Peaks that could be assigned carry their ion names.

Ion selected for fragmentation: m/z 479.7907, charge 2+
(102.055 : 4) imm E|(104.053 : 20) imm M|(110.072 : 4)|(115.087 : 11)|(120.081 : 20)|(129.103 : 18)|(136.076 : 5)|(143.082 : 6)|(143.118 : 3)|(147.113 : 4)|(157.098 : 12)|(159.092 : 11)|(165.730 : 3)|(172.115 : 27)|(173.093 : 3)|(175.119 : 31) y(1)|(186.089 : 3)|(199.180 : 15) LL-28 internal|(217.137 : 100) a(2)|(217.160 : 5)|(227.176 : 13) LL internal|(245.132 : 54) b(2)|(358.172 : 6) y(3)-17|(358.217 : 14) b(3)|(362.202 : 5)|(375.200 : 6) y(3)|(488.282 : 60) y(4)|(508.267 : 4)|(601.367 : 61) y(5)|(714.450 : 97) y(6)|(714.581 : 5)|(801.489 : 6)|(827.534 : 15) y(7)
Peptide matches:
#1 MLLILAER (confidence 0.99)
Calculated mass: 957.5681 Da | Precursor error: -1.3 ppm | Intensity explained: 76% | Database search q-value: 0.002 | Observed mass: 957.567 Da | Stretches of unproven order: A6-E7

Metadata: The sample was digested using trypsin. Instrument of acquisition: Q Exactive.